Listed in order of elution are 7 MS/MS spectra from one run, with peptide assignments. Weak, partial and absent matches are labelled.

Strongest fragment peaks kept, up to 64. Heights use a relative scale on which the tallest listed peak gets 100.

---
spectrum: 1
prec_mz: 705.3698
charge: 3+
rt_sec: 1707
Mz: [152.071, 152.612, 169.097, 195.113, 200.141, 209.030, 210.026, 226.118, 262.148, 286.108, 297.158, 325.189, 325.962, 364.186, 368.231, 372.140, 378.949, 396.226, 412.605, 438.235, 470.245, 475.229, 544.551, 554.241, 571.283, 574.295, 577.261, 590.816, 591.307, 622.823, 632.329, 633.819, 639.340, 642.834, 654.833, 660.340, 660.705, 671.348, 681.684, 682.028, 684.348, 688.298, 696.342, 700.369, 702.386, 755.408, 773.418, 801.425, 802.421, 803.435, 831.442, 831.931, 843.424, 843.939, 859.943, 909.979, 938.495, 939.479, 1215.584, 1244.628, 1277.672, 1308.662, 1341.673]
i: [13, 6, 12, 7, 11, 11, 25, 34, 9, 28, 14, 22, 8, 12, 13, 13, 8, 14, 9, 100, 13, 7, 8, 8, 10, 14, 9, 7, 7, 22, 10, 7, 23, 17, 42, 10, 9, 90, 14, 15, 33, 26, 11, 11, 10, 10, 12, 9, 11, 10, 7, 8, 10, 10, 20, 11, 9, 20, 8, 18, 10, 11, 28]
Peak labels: b2+ = 169.10, b3+ = 297.16, int(PQV) = 325.19, int(VYT) = 364.19, a4+ = 368.23, b4+ = 396.23, y9++ = 574.30, y10++ = 622.82, b6+ = 660.34, y11++ = 671.35, int(PQVYTI) = 702.39, b7-H2O+ = 755.41, b7+ = 773.42, y14++ = 859.94, y10+ = 1244.63, y11+ = 1341.67
Potential peptides:
1. APQVYTIPPPKEQM[Oxidation]AKD[Carbamidomethyl]K (very weak)
2. APQVYTIPPPKE[Carbamidomethyl]QM[Oxidation]AKDK (very weak)
3. APQVYTIPPPKEQM[Oxidation]AK[Carbamidomethyl]DK (very weak)
4. APQVYTIPPPK[Carbamidomethyl]EQM[Oxidation]AKDK (very weak)

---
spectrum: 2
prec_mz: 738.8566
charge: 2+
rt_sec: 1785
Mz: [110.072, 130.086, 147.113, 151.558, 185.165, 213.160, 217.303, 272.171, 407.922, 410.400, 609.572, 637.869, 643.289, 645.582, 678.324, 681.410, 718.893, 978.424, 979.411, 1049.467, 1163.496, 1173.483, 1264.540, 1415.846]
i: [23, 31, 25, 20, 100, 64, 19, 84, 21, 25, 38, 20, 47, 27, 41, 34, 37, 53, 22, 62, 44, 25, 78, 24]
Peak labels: a2+ = 185.17, b2+ = 213.16, y2+ = 272.17, y5+ = 678.32, y7+ = 978.42, y8+ = 1049.47, y9+ = 1163.50, y10+ = 1264.54
Potential peptides:
1. VITNANE[Carbamidomethyl]NYEPR (moderate)

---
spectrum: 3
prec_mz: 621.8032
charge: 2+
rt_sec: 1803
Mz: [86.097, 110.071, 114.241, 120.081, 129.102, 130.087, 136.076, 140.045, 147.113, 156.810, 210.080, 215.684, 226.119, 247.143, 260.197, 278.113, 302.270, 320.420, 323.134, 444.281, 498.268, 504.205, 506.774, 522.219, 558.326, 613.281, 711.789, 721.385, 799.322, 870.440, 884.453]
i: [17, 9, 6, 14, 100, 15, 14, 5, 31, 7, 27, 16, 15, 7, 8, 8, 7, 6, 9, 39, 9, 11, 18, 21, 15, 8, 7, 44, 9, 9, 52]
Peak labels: L/I immonium = 86.10, y1-H2O+ = 129.10, y1-NH3+ = 130.09, Y immonium = 136.08, y1+ = 147.11, y2+ = 260.20, int(YN) = 278.11, y4+ = 444.28, y8-NH3++ = 498.27, b4-H2O+ = 504.21, y8++ = 506.77, b4+ = 522.22, y5+ = 558.33, prec-NH3++ = 613.28, y6+ = 721.39, b6+ = 799.32, y7+ = 884.45
Potential peptides:
1. DDKYYNPSLK (very strong)
Cleavages seen: 7 of 9; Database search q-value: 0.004; Order taken from the database: P7-S8

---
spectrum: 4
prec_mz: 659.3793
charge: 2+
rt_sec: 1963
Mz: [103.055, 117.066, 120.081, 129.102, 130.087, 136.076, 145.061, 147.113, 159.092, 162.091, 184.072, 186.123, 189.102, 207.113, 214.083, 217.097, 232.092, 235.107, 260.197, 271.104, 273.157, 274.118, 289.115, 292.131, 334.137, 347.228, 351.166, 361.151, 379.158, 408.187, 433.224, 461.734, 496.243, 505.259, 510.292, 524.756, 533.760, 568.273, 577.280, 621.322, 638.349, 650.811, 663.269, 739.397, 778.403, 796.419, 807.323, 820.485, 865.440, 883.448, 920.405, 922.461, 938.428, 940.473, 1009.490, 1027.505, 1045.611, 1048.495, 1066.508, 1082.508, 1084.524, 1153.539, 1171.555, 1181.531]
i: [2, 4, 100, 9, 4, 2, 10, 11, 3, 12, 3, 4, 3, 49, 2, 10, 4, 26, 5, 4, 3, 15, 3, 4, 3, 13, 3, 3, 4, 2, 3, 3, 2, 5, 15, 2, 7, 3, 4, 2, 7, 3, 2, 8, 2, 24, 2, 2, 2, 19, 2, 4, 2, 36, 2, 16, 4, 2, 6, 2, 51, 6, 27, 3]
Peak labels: -
Potential peptides: no confident match

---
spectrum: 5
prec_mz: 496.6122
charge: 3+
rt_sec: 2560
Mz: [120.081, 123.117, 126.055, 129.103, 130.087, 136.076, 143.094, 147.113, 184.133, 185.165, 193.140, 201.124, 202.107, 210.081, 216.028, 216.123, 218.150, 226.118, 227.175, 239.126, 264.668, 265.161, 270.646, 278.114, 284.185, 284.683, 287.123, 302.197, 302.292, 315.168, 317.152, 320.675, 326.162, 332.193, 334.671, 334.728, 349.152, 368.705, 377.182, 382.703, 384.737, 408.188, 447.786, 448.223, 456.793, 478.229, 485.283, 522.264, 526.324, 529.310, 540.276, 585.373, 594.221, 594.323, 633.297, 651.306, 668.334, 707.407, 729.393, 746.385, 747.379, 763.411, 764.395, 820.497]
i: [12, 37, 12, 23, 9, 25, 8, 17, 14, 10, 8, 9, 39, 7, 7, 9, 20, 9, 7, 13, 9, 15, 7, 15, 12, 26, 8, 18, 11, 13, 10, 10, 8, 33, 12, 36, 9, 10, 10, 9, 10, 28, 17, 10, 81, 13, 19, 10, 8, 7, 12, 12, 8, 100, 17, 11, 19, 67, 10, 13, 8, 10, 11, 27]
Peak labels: y1-H2O+ = 129.10, y1-NH3+ = 130.09, Y immonium = 136.08, y1+ = 147.11, y2-NH3+ = 201.12, y2+ = 218.15, int(PQ) = 226.12, int(LL) = 227.18, b5++ = 270.65, int(YN) = 278.11, y3-NH3+ = 315.17, b6-NH3++ = 326.16, y3+ = 332.19, b6++ = 334.67, int(YNA) = 349.15, int(VYN) = 377.18, b7-NH3++ = 382.70, y4-NH3+ = 478.23, b5-H2O+ = 522.26, b5+ = 540.28, y5+ = 594.32, b6-NH3+ = 651.31, b6+ = 668.33, y6+ = 707.41, b7-H2O+ = 763.41, b7-NH3+ = 764.40, y7+ = 820.50
Potential peptides:
1. [Acetyl]-QGKSPQLLVYNAK (strong)
Cleavages seen: 7 of 12; Order taken from the database: Q1-P5, V9-Y10

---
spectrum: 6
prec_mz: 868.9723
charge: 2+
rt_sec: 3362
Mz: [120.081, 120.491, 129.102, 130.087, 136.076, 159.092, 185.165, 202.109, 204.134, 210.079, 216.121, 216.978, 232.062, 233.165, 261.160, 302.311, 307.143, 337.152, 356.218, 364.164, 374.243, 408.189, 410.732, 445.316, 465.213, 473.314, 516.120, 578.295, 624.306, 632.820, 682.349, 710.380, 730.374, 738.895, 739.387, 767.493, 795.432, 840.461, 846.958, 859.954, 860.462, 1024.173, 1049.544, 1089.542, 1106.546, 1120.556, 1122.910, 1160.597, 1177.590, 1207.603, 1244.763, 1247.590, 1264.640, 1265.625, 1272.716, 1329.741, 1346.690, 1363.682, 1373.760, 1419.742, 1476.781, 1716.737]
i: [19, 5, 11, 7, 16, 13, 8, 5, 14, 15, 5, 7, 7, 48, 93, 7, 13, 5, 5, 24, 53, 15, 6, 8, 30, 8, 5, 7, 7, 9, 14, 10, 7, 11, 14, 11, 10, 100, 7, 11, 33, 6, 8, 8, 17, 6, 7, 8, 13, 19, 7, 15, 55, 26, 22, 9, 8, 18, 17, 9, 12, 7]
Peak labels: -
Potential peptides: unassigned

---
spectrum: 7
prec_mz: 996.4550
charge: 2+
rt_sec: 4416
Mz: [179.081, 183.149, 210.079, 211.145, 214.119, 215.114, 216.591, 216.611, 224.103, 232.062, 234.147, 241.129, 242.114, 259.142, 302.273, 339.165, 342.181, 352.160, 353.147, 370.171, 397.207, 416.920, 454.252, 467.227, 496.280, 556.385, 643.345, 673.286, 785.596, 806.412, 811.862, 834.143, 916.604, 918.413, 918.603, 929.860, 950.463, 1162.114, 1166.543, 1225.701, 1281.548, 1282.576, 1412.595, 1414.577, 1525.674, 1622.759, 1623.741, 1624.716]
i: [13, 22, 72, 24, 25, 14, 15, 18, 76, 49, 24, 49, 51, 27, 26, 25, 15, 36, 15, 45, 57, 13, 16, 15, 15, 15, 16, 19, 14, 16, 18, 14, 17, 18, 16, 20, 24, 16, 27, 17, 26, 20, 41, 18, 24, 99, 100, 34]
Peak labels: int(PI-CO) = 183.15, int(PI) = 211.15, a2+ = 214.12, b2-H2O+ = 224.10, y2+ = 234.15, b2+ = 242.11, a3+ = 342.18, b3-H2O+ = 352.16, b3-NH3+ = 353.15, b3+ = 370.17, y3+ = 397.21, b4+ = 467.23, y4+ = 496.28, y5+ = 643.35, int(PIMDTD) = 673.29, y6+ = 806.41, y14++ = 811.86, y8+ = 950.46, y10+ = 1166.54, y11+ = 1281.55, y12+ = 1412.60, y13+ = 1525.67, y14+ = 1622.76
Potential peptides:
1. [Delta:H(2)C(2)]-NTQPIMDTDGSYFVYSK (strong)
Cleavages seen: 12 of 16; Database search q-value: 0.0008; Order taken from the database: N1-T2, T8-D9, G10-S11, S16-K17

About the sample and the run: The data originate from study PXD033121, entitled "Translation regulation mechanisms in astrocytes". Sample: Mus musculus. Digested with trypsin. Instrument: Q Exactive HF (fragmentation by HCD).